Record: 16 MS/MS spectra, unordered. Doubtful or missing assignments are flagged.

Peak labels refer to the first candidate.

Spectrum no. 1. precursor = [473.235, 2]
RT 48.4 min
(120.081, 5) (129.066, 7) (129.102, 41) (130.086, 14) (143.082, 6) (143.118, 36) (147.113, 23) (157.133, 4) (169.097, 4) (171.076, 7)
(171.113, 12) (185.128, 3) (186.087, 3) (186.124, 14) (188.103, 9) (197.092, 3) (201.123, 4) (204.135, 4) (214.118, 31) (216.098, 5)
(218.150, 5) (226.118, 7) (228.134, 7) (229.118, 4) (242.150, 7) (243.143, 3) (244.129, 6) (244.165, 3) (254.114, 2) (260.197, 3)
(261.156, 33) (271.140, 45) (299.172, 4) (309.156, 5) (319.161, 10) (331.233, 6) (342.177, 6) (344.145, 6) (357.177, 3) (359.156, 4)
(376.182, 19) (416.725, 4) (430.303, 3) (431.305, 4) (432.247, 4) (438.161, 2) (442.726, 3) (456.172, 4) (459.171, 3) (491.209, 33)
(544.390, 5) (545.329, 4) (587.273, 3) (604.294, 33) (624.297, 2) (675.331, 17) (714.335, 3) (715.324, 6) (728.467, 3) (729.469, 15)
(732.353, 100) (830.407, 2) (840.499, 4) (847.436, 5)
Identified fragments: 129.066 = int(GA), 129.102 = y1-H2O, 130.086 = y1-NH3, 143.118 = int(IG-CO), 147.113 = y1, 157.133 = int(AI-CO), 171.113 = int(IG), 185.128 = int(AI), 186.124 = a2, 201.123 = int(ID-CO), 214.118 = b2, 229.118 = int(ID), 242.150 = int(IGA), 243.143 = a3, 244.129 = y2-NH3, 261.156 = y2, 271.140 = b3, 342.177 = b4, 344.145 = int(IDD), 357.177 = int(GAID), 359.156 = y3-NH3, 376.182 = y3, 491.209 = y4, 587.273 = y5-NH3, 604.294 = y5, 675.331 = y6, 714.335 = y7-H2O, 715.324 = y7-NH3, 732.353 = y7
Candidates, best first:
1. [Carbamyl]-GIGAIDDNK: strong
Monoisotopic mass: 944.4563 Da
Organism: Trichoplusia ni

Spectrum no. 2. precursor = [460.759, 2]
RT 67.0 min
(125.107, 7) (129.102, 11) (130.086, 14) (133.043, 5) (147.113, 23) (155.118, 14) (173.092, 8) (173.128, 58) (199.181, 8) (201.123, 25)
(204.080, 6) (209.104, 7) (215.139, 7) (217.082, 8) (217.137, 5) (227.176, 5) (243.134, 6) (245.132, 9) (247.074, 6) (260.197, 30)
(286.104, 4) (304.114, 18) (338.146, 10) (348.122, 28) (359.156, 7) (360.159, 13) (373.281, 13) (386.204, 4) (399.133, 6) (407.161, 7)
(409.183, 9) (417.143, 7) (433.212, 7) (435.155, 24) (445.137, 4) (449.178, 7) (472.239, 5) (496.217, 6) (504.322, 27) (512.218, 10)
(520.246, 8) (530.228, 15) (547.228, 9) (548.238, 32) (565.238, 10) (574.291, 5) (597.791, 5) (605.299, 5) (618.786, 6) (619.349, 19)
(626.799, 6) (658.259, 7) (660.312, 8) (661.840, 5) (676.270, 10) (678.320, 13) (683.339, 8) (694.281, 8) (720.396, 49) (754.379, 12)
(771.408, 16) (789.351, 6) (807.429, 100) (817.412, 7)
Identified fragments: 129.102 = y1-H2O, 130.086 = y1-NH3, 147.113 = y1, 173.128 = a2, 199.181 = int(LI-CO), 201.123 = b2, 217.082 = int(TD), 217.137 = int(ML-CO), 227.176 = int(LI), 245.132 = int(ML), 247.074 = int(DM), 260.197 = y2, 286.104 = int(STD-H2O), 304.114 = int(STD), 348.122 = int(TDM), 360.159 = int(DML), 373.281 = y3, 435.155 = int(STDM), 504.322 = y4, 520.246 = a5, 530.228 = b5-H2O, 548.238 = b5, 619.349 = y5, 720.396 = y6, 807.429 = y7
Candidates, best first:
1. LSTDMLIK: very strong
Monoisotopic mass: 919.5049 Da
Organism: Trichoplusia ni

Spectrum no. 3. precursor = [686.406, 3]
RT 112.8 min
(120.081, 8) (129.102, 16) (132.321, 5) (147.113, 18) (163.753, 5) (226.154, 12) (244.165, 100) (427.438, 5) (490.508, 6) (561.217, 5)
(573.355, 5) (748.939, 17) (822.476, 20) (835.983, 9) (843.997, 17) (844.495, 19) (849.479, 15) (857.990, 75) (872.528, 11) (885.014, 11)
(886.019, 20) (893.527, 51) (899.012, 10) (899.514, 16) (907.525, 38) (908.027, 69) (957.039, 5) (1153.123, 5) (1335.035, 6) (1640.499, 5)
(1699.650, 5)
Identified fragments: nothing assigned
Candidates, best first: unassigned

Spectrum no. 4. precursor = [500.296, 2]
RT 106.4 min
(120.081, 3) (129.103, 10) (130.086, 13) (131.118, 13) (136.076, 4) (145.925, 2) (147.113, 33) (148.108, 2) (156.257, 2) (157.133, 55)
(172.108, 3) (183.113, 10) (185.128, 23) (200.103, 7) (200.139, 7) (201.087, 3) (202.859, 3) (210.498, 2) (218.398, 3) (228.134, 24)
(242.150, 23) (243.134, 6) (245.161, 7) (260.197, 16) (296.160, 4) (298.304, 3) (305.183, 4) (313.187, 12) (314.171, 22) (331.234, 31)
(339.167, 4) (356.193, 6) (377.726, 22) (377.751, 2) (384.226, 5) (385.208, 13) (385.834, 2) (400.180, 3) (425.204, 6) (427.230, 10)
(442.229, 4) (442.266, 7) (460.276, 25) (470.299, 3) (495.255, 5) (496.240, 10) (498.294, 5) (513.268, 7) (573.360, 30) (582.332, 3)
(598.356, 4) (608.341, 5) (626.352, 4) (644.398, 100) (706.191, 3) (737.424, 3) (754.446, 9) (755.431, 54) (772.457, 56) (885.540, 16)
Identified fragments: 129.103 = y1-H2O, 130.086 = y1-NH3, 147.113 = y1, 157.133 = int(AL-CO), 172.108 = int(QA-CO), 185.128 = int(AL), 200.103 = int(QA), 200.139 = a2, 201.087 = int(EA), 228.134 = b2, 242.150 = int(LQ), 243.134 = int(LE), 260.197 = y2, 296.160 = int(ALE-H2O), 313.187 = int(LQA), 314.171 = int(ALE), 331.234 = y3, 339.167 = b3-NH3, 356.193 = b3, 377.726 = y7-H2O²⁺, 385.208 = int(ALEA), 427.230 = b4, 442.229 = int(QALE), 442.266 = y4-H2O, 460.276 = y4, 573.360 = y5, 644.398 = y6, 754.446 = y7-H2O, 755.431 = y7-NH3, 772.457 = y7, 885.540 = y8
Candidates, best first:
1. [Carbamyl]-ALQALEALK: strong
Monoisotopic mass: 998.5760 Da
Organism: Trichoplusia ni

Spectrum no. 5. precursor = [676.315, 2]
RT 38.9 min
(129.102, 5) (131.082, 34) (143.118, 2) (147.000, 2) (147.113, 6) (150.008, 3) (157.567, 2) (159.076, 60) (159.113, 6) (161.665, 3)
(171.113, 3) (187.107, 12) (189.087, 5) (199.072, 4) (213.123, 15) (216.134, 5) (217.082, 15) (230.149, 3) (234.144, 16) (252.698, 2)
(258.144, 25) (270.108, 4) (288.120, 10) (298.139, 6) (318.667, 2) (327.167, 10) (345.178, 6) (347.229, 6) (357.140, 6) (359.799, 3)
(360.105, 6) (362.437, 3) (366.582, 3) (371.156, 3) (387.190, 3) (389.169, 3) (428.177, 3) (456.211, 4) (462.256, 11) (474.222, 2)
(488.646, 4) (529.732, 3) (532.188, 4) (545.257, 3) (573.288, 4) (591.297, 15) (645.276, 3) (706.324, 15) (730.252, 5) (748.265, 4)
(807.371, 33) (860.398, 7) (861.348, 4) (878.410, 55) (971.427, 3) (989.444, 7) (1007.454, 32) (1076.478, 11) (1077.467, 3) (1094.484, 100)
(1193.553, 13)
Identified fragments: 129.102 = y1-H2O, 131.082 = a2, 143.118 = int(AV-CO), 147.113 = y1, 159.076 = b2, 159.113 = int(VS-CO), 171.113 = int(AV), 187.107 = int(VS), 189.087 = int(SE-CO), 199.072 = int(SE-H2O), 216.134 = y2-H2O, 217.082 = int(SE), 230.149 = a3, 234.144 = y2, 258.144 = b3, 270.108 = int(SEA-H2O), 288.120 = int(SEA), 327.167 = b4-H2O, 345.178 = b4, 347.229 = y3, 360.105 = int(DED), 387.190 = int(AVSE), 389.169 = int(SEAT), 456.211 = b5-H2O, 462.256 = y4, 474.222 = b5, 545.257 = b6, 573.288 = y5-H2O, 591.297 = y5, 706.324 = y6, 807.371 = y7, 860.398 = y8-H2O, 878.410 = y8, 989.444 = y9-H2O, 1007.454 = y9, 1076.478 = y10-H2O, 1077.467 = y10-NH3, 1094.484 = y10, 1193.553 = y11
Candidates, best first:
1. SAVSEATDEDLSK: very strong
Monoisotopic mass: 1350.6151 Da
Organism: Trichoplusia ni

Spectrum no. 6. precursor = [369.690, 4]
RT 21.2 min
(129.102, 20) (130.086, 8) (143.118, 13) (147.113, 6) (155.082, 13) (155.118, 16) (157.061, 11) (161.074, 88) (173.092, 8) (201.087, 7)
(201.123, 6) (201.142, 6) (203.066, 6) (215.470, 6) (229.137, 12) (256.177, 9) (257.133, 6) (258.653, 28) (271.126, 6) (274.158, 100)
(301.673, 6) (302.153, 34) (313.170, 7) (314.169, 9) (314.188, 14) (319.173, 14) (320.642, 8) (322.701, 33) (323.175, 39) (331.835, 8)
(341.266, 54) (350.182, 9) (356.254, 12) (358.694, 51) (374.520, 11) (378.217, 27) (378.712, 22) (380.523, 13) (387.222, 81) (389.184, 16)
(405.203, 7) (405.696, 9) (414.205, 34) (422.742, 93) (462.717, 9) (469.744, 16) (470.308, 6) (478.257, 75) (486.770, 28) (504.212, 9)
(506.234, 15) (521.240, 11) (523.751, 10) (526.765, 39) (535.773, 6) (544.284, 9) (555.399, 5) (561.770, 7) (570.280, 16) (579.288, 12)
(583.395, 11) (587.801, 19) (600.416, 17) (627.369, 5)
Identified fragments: 129.102 = y1-H2O, 130.086 = y1-NH3, 147.113 = y1, 161.074 = a1, 173.092 = int(AE-CO), 201.087 = int(AE), 201.123 = int(LS), 203.066 = int(SD), 215.470 = y5³⁺, 274.158 = a2, 302.153 = b2, 314.188 = y5-NH3²⁺, 322.701 = y5²⁺, 378.217 = y6-H2O²⁺, 378.712 = y6-NH3²⁺, 387.222 = y6²⁺, 389.184 = b3, 422.742 = y7²⁺, 478.257 = y8-NH3²⁺, 486.770 = y8²⁺, 504.212 = b4, 521.240 = b9-H2O²⁺, 535.773 = y9-NH3²⁺, 544.284 = y9²⁺, 579.288 = y10-NH3²⁺, 587.801 = y10²⁺, 627.369 = y5-NH3
Candidates, best first:
1. [Carbamidomethyl]-MLSDQAEARRNK: moderate
2. M[Carbamidomethyl]LSDQAEARRNK: very weak
The doubt is over which residue is modified.

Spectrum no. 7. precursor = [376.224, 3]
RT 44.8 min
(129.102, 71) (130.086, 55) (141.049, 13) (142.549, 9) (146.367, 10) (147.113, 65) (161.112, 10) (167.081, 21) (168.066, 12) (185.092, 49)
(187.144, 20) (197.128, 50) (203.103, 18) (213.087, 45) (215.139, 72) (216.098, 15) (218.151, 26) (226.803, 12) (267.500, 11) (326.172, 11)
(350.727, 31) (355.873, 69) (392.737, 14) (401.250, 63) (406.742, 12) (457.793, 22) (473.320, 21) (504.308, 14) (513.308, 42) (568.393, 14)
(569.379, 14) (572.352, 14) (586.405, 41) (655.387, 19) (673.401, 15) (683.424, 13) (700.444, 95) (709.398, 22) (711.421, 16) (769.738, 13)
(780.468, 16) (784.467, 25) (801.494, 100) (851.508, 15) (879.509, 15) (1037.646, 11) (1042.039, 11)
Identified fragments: 129.102 = y1-H2O, 130.086 = y1-NH3, 147.113 = y1, 185.092 = a2, 187.144 = int(LT-CO), 197.128 = int(LT-H2O), 213.087 = b2, 215.139 = int(LT), 216.098 = int(TN), 218.151 = y2, 326.172 = b3, 350.727 = y6²⁺, 392.737 = y7-NH3²⁺, 401.250 = y7²⁺, 457.793 = y8²⁺, 473.320 = y4, 504.308 = y9-H2O²⁺, 513.308 = y9²⁺, 569.379 = y5-NH3, 586.405 = y5, 683.424 = y6-NH3, 700.444 = y6, 784.467 = y7-NH3, 801.494 = y7
Candidates, best first:
1. TE[Dehydrated]LTNLRVAK: moderate
2. T[Dehydrated]ELTNLRVAK: very weak
The doubt is over which residue is modified.
Organism: Trichoplusia ni

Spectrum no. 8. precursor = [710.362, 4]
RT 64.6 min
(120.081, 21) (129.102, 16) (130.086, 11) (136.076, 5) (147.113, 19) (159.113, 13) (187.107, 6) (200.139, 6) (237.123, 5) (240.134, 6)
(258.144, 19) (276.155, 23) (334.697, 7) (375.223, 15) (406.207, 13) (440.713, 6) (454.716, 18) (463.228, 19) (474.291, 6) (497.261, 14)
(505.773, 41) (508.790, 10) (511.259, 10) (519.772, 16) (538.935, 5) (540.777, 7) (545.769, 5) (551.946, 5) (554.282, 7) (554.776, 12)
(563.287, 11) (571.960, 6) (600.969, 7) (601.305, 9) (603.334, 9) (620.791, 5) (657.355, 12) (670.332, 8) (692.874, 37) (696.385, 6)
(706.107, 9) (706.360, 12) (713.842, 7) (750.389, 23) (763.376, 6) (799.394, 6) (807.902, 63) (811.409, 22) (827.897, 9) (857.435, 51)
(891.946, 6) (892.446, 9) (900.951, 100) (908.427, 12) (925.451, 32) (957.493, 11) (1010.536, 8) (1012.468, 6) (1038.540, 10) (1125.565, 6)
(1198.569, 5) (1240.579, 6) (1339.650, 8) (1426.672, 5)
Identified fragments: nothing assigned
Candidates, best first: no reliable match

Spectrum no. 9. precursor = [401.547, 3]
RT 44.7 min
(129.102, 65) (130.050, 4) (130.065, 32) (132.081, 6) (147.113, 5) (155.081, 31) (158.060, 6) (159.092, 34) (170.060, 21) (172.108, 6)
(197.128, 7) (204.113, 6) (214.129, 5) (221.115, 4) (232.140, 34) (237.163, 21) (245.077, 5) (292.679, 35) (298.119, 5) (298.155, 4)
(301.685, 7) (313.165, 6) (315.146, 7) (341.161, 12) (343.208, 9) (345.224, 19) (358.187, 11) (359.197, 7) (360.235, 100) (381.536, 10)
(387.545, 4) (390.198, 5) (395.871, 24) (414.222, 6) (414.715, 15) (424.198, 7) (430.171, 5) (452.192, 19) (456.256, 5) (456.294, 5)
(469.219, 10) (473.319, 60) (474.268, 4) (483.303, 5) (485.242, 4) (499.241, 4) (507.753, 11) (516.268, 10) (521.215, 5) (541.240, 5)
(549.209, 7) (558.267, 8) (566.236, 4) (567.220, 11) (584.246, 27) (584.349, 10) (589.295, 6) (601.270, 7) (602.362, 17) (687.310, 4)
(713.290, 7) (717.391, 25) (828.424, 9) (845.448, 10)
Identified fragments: 129.102 = y1-H2O, 147.113 = y1, 159.092 = immonium W, 172.108 = b1, 214.129 = int(GR), 237.163 = y4²⁺, 245.077 = int(DE), 292.679 = y5-H2O²⁺, 301.685 = y5²⁺, 315.146 = int(WQ), 341.161 = b2-NH3, 343.208 = y3-NH3, 358.187 = b2, 359.197 = y6²⁺, 360.235 = y3, 395.871 = precursor-NH3³⁺, 414.222 = y7-H2O²⁺, 414.715 = y7-NH3²⁺, 430.171 = int(WQD), 456.256 = int(ELGR), 456.294 = y4-NH3, 469.219 = b3-NH3, 473.319 = y4, 507.753 = y8-NH3²⁺, 516.268 = y8²⁺, 584.246 = b4-NH3, 584.349 = y5-H2O, 601.270 = b4, 602.362 = y5, 713.290 = b5-NH3, 717.391 = y6, 828.424 = y7-NH3, 845.448 = y7
Candidates, best first:
1. [Carbamyl]-KWQDELGRK: strong
Monoisotopic mass: 1201.6204 Da
Organism: Trichoplusia ni

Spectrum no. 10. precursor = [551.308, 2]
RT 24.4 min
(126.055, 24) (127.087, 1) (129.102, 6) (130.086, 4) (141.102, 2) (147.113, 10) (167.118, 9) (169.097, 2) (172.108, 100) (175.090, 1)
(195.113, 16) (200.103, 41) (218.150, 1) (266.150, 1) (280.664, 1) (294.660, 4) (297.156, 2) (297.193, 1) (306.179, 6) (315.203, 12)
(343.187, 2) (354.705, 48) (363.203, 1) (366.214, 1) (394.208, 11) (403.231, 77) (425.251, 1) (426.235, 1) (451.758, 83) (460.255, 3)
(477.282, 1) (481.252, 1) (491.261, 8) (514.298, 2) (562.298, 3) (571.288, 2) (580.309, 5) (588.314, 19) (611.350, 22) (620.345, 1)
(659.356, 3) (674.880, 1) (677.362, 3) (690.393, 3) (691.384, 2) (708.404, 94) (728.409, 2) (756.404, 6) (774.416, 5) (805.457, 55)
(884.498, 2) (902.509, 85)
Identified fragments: 129.102 = y1-H2O, 130.086 = y1-NH3, 141.102 = int(AP-CO), 147.113 = y1, 167.118 = int(PP-CO), 169.097 = int(AP), 172.108 = a2, 195.113 = int(PP), 200.103 = b2, 218.150 = y2, 266.150 = int(APP), 297.156 = b3, 297.193 = y3-H2O, 306.179 = y6²⁺, 315.203 = y3, 354.705 = y7²⁺, 363.203 = int(APPP), 366.214 = a4, 394.208 = b4, 403.231 = y8²⁺, 425.251 = y4-H2O, 426.235 = y4-NH3, 451.758 = y9²⁺, 460.255 = int(PPPPA), 491.261 = b5, 514.298 = y5, 562.298 = int(PPAQPA), 588.314 = b6, 611.350 = y6, 659.356 = b7, 708.404 = y7, 805.457 = y8, 902.509 = y9
Candidates, best first:
1. [Carbamidomethyl]-AAPPPPAQPAK: moderate

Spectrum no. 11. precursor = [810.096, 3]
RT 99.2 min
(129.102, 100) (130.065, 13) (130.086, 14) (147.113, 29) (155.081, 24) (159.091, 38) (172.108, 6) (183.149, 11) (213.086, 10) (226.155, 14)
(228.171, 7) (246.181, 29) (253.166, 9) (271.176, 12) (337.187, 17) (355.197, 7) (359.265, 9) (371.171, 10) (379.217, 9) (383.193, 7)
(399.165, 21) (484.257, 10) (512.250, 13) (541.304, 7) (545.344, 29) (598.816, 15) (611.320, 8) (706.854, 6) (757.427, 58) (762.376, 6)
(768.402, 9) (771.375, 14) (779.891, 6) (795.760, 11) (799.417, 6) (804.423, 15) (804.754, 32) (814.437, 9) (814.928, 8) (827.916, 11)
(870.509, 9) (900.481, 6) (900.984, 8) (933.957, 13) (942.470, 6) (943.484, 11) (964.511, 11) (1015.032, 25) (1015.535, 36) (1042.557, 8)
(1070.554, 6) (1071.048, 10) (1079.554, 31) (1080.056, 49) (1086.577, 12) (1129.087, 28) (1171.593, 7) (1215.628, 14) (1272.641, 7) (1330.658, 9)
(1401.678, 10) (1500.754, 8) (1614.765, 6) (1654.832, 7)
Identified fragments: 129.102 = y1-H2O, 130.086 = y1-NH3, 147.113 = y1, 159.091 = immonium W, 172.108 = b1, 213.086 = int(PD), 228.171 = y2-H2O, 246.181 = y2, 253.166 = b2-H2O, 271.176 = b2, 359.265 = y3, 379.217 = y6²⁺, 383.193 = b3-NH3, 399.165 = int(PDW), 512.250 = int(LPDW), 541.304 = b9-NH3²⁺, 545.344 = y4, 598.816 = b10-NH3²⁺, 611.320 = b5-H2O, 706.854 = b12-NH3²⁺, 757.427 = y6, 771.375 = b13-NH3²⁺, 779.891 = b13²⁺, 804.423 = precursor-NH3³⁺, 804.754 = precursor-NH3³⁺ isotope, 827.916 = b14-NH3²⁺, 870.509 = y7, 900.481 = y15²⁺, 900.984 = y15²⁺ isotope, 933.957 = b16-NH3²⁺, 942.470 = b16²⁺, 964.511 = y16²⁺, 1015.032 = y17²⁺, 1015.535 = y17²⁺ isotope, 1070.554 = y18-H2O²⁺, 1071.048 = y18-NH3²⁺, 1079.554 = y18²⁺, 1080.056 = y18²⁺ isotope, 1086.577 = y9, 1129.087 = y19²⁺, 1215.628 = y10, 1330.658 = y11, 1654.832 = b14-NH3
Candidates, best first:
1. [Carbamyl]-KVETQSRLIDESELPDWLVK: strong
Monoisotopic mass: 2427.2646 Da
Organism: Trichoplusia ni

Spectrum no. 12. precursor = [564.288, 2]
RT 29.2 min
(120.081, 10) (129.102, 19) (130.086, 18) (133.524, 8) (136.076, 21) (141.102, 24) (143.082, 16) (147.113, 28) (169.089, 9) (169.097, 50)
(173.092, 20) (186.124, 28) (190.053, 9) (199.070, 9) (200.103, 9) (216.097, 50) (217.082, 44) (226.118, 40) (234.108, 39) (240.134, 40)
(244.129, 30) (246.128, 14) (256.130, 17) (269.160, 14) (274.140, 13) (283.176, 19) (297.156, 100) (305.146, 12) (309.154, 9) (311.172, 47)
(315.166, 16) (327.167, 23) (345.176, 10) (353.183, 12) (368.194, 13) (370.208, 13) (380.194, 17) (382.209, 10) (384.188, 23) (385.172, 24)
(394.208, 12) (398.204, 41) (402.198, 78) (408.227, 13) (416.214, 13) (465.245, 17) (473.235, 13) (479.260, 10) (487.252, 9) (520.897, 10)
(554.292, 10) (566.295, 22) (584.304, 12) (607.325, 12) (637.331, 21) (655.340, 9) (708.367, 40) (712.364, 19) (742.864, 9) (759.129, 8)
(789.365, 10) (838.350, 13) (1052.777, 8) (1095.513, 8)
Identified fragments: 141.102 = int(PA-CO), 143.082 = b2, 169.097 = int(PA), 173.092 = int(AT), 200.103 = int(AQ), 216.097 = y2-H2O, 217.082 = y2-NH3, 226.118 = b3-H2O, 234.108 = y2, 240.134 = int(PAA), 244.129 = b3, 256.130 = int(TAT-H2O), 274.140 = int(TAT), 297.156 = b4-H2O, 305.146 = y3, 311.172 = int(PAAA), 315.166 = b4, 345.176 = int(ATAT), 368.194 = int(APAQ), 384.188 = y4-H2O, 385.172 = y4-NH3, 398.204 = b5-H2O, 402.198 = y4, 408.227 = int(PAAAP), 416.214 = b5, 473.235 = y5, 479.260 = int(PAAAPA), 566.295 = b7-H2O, 584.304 = b7, 637.331 = b8-H2O, 655.340 = b8, 708.367 = b9-H2O, 712.364 = y8
Candidates, best first:
1. AATATPAAAPAQS: very strong
Monoisotopic mass: 1126.5619 Da
Organism: Trichoplusia ni

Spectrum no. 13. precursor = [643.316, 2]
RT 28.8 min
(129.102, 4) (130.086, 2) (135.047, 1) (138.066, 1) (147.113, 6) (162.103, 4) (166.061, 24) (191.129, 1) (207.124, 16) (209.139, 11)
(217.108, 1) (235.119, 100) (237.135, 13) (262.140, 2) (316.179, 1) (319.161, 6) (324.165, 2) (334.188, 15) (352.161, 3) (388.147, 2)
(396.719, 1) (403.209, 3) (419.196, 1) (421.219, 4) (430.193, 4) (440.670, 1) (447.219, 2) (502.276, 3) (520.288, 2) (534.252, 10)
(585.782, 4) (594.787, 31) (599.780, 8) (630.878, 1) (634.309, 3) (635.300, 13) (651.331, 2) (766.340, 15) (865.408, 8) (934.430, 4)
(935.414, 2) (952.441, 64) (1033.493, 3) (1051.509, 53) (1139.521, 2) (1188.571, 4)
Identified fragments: 129.102 = y1-H2O, 130.086 = y1-NH3, 147.113 = y1, 207.124 = a2, 209.139 = int(HV-CO), 217.108 = b2-H2O, 235.119 = b2, 237.135 = int(HV), 262.140 = y2, 316.179 = b3-H2O, 319.161 = y3, 324.165 = int(HVS), 334.188 = b3, 388.147 = int(SQGD), 403.209 = b4-H2O, 419.196 = int(SVMT), 421.219 = b4, 430.193 = y4-NH3, 447.219 = y4, 502.276 = b5-H2O, 520.288 = b5, 534.252 = y5, 585.782 = y11-H2O²⁺, 594.787 = y11²⁺, 634.309 = precursor-H2O²⁺, 635.300 = y6, 651.331 = b6, 766.340 = y7, 865.408 = y8, 934.430 = y9-H2O, 935.414 = y9-NH3, 952.441 = y9, 1033.493 = y10-H2O, 1051.509 = y10, 1139.521 = b11, 1188.571 = y11
Candidates, best first:
1. PHVSVMTSQGDK: very strong
Monoisotopic mass: 1284.6132 Da

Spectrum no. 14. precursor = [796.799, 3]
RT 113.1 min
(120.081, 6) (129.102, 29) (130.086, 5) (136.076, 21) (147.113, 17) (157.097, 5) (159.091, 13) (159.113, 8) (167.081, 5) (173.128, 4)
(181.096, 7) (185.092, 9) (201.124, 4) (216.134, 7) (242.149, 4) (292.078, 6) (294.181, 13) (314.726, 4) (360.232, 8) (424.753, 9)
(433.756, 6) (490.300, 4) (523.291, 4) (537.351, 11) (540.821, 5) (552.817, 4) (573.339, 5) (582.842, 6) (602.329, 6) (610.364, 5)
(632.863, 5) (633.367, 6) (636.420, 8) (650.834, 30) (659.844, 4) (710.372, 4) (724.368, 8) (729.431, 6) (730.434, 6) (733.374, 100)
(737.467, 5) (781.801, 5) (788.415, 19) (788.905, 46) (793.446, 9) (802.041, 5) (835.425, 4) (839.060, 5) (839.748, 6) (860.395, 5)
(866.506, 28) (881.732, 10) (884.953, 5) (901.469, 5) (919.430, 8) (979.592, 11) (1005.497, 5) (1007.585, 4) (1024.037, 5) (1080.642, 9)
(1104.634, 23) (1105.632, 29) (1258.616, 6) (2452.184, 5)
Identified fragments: 120.081 = immonium F, 129.102 = y1-H2O, 130.086 = y1-NH3, 147.113 = y1, 294.181 = y2, 360.232 = b7-H2O²⁺, 424.753 = b8-H2O²⁺, 433.756 = b8²⁺, 490.300 = b9²⁺, 537.351 = b5, 540.821 = b10²⁺, 552.817 = y10²⁺, 582.842 = b11-NH3²⁺, 632.863 = b12-H2O²⁺, 633.367 = b12-H2O²⁺ isotope, 636.420 = b6, 737.467 = b7, 793.446 = y7, 866.506 = b8, 979.592 = b9, 1007.585 = y9, 1080.642 = b10, 1104.634 = y10, 1105.632 = y10 isotope
Candidates, best first:
1. RGPIIVTELTTTPTLSAIVEFK selected as M+2: strong
Monoisotopic mass: 2385.3519 Da
Organism: Trichoplusia ni

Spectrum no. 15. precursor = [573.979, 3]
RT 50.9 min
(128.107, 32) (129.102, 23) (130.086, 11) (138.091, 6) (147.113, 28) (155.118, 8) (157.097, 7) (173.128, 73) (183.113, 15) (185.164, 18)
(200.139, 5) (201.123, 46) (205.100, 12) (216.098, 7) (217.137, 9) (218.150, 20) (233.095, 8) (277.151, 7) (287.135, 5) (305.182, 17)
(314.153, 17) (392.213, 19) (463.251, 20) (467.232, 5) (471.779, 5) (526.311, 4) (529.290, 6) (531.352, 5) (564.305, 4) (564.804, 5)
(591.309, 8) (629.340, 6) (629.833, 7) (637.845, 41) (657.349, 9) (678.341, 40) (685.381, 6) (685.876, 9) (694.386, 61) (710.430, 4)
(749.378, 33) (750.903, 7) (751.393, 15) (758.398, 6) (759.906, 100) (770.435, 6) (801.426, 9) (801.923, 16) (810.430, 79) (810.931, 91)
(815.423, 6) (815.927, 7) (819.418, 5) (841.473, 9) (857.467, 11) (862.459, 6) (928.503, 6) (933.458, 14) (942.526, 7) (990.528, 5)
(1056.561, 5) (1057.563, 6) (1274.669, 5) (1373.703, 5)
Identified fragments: 129.102 = y1-H2O, 130.086 = y1-NH3, 147.113 = y1, 173.128 = a2, 183.113 = b2-H2O, 200.139 = y2-H2O, 201.123 = b2, 205.100 = int(TM-CO), 216.098 = int(SQ), 218.150 = y2, 233.095 = int(TM), 287.135 = int(ASQ), 305.182 = y3, 314.153 = b3-H2O, 392.213 = y4, 463.251 = y5, 526.311 = int(LQRQ), 529.290 = int(MLQR), 591.309 = y6, 637.845 = y12²⁺, 678.341 = y7, 685.381 = y13-H2O²⁺, 685.876 = y13-NH3²⁺, 694.386 = y13²⁺, 749.378 = y8, 750.903 = y14-H2O²⁺, 751.393 = b14²⁺, 759.906 = y14²⁺, 801.426 = y15-H2O²⁺, 801.923 = y15-NH3²⁺, 810.430 = y15²⁺, 810.931 = y15²⁺ isotope, 857.467 = b7, 862.459 = y9, 990.528 = y10
Candidates, best first:
1. VTMLQRQLASQASSAK selected as M+1: very strong
Monoisotopic mass: 1717.9145 Da
Organism: Trichoplusia ni

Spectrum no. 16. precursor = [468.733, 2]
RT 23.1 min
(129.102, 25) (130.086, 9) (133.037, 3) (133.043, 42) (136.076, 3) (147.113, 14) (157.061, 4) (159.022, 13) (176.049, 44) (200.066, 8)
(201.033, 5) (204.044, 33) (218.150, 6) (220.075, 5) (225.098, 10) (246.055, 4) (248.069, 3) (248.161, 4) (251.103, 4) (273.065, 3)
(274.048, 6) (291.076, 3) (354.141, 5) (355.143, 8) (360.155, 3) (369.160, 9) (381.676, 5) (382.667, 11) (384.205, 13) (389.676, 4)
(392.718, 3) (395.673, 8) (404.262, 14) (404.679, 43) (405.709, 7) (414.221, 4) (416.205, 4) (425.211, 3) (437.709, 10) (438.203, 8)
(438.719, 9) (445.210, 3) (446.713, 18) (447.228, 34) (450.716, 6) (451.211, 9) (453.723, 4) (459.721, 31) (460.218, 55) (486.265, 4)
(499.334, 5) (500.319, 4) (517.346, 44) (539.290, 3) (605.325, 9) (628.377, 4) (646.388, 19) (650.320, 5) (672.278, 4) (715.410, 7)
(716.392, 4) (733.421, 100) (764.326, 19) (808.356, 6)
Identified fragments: 129.102 = y1-H2O, 130.086 = y1-NH3, 133.043 = immonium C(cam), 147.113 = y1, 176.049 = a1, 204.044 = b1, 248.161 = y2, 273.065 = b2-H2O, 291.076 = b2, 404.262 = y3, 460.218 = precursor-NH3²⁺, 486.265 = int(SELR), 499.334 = y4-H2O, 500.319 = y4-NH3, 517.346 = y4, 628.377 = y5-H2O, 646.388 = y5, 672.278 = b5-NH3, 715.410 = y6-H2O, 716.392 = y6-NH3, 733.421 = y6
Candidates, best first:
1. [Carbamyl]-C[Carbamidomethyl]SELRTK: strong
Monoisotopic mass: 935.4495 Da
Organism: Trichoplusia ni

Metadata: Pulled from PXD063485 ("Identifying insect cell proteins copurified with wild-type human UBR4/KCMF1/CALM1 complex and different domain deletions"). This sample is of Trichoplusia ni origin. The sample: strain: High Five cells; material: purified recombinant human UBR4/KCMF1/CALM1 complex with copurified insect proteins; extract: HisTrap affinity and size-exclusion purification. Cleavage enzyme: trypsin. For these measurements the instrument was Orbitrap Exploris 480 and fragmentation was done by HCD.